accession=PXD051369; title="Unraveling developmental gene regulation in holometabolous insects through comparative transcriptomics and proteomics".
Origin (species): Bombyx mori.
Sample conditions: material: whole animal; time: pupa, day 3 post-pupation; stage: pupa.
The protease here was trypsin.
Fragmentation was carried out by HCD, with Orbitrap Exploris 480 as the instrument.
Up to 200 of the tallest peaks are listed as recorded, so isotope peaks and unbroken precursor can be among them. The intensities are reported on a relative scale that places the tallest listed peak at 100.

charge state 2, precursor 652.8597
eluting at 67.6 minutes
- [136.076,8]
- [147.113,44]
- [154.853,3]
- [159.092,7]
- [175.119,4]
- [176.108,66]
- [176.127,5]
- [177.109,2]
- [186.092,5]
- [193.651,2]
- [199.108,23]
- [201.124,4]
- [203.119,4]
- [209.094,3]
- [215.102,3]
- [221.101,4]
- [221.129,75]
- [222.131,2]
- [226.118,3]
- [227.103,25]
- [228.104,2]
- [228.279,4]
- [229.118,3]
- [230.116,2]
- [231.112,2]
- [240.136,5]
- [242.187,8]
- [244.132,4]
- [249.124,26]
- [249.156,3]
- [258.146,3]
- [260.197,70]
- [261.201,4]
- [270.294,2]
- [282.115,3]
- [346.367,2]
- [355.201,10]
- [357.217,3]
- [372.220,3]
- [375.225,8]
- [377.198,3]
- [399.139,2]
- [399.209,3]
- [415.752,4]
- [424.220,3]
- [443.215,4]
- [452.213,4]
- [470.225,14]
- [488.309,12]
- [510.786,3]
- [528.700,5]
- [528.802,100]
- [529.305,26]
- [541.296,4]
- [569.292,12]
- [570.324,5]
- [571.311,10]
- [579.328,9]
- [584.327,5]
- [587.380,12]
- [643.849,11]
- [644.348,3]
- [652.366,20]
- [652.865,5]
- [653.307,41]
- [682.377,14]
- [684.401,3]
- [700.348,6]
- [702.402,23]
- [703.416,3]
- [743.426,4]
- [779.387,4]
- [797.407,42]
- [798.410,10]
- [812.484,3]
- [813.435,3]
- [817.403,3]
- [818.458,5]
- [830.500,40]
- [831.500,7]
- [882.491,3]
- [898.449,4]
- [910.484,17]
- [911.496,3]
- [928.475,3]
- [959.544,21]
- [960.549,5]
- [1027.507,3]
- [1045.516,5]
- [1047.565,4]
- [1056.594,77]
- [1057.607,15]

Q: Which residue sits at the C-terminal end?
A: That is lysine (K).

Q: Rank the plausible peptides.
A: {"FTPEKDVLDLK": "99%"}

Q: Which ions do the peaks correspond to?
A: 147.113 y1+; 199.108 internal TP; 201.124 internal LD-CO; 209.094 internal PE-H2O; 215.102 internal DV; 221.129 a2+; 222.131 a2+ isotope; 227.103 internal PE; 228.104 internal PE isotope; 229.118 internal LD; 231.112 b2-H2O+; 240.136 internal EK-H2O; 242.187 y2-H2O+; 244.132 internal KD; 249.124 b2+; 258.146 internal EK; 260.197 y2+; 261.201 y2+ isotope; 355.201 internal PEK; 357.217 y3-H2O+; 375.225 y3+; 415.752 y7++; 443.215 internal DVLD; 470.225 internal PEKD; 488.309 y4+; 528.802 y9++; 529.305 y9++ isotope; 569.292 internal PEKDV; 570.324 y10-H2O++; 579.328 y10++; 587.380 y5+; 643.849 prec-H2O++; 644.348 prec-H2O++ isotope; 652.865 prec++; 682.377 internal PEKDVL; 684.401 y6-H2O+; 702.402 y6+; 812.484 y7-H2O+; 817.403 b7+; 830.500 y7+; 831.500 y7+ isotope; 959.544 y8+; 960.549 y8+ isotope; 1027.507 b9-H2O+; 1045.516 b9+; 1056.594 y9+

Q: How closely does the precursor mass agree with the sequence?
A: theoretical_mz=652.8585; error=+1.9 ppm.

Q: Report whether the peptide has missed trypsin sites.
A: Yes, 1: after K5.

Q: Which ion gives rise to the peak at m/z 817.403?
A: The peak at m/z 817.403 comes from b7+, that is, the first 7 residues (FTPEKDV), charge 1+.

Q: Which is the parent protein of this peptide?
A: MD-2-related lipid-recognition protein 1 (732993, Q1HPS1), residues 60 to 70.